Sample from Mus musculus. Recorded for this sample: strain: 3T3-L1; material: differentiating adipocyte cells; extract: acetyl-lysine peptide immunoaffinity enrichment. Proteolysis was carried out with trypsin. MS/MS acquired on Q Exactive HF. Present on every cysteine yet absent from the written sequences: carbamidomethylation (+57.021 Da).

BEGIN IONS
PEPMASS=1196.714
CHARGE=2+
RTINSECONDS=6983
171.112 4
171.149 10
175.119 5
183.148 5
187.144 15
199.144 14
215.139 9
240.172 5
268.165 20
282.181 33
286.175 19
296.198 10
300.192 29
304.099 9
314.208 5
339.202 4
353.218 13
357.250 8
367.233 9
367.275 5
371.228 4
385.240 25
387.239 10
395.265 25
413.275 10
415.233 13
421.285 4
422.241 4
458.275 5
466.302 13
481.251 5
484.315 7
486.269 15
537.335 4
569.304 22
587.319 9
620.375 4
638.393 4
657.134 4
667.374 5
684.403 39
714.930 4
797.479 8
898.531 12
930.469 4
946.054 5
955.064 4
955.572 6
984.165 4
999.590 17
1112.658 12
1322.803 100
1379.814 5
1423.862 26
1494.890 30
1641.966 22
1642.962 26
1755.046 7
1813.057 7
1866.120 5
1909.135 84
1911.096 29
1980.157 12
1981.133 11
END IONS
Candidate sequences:
  VVTIAPGLFATPLLTTLPEK[+56.0262]VR, probability 90%
Elemental formula: C113H190N26O30
Calculated mass: 2391.4141 Da
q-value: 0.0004
Source protein: 3-hydroxyacyl-CoA dehydrogenase type-2 (Hsd17b10, O08756)
Taxon: Mus musculus
Precursor neutral mass: 2391.413 Da
Marked peaks:
m/z 171.112: internal-GL
m/z 171.149: a_2
m/z 175.119: y_1
m/z 187.144: internal-TI-CO
m/z 199.144: b_2
m/z 215.139: internal-TI
m/z 268.165: internal-PGL
m/z 282.181: b_3-H2O
m/z 286.175: internal-TIA
m/z 296.198: internal-VTI-H2O
m/z 300.192: b_3
m/z 314.208: internal-VTI
m/z 339.202: internal-IAPG
m/z 395.265: b_4-H2O
m/z 413.275: b_4
m/z 415.233: internal-PGLF
m/z 466.302: b_5-H2O
m/z 484.315: b_5
m/z 486.269: internal-PGLFA
m/z 587.319: internal-PGLFAT
m/z 620.375: b_7-H2O
m/z 638.393: b_7
m/z 667.374: y_5-NH3
m/z 684.403: y_5
m/z 797.479: y_6
m/z 898.531: b_9
m/z 946.054: y_17-H2O++
m/z 955.064: y_17++
m/z 955.572: y_17++ 13C
m/z 999.590: y_8
m/z 1112.658: y_9
m/z 1322.803: y_11
m/z 1423.862: y_12
m/z 1494.890: b_15
m/z 1641.966: y_14
m/z 1642.962: y_14 13C
m/z 1755.046: y_15
m/z 1909.135: y_17
m/z 1980.157: y_18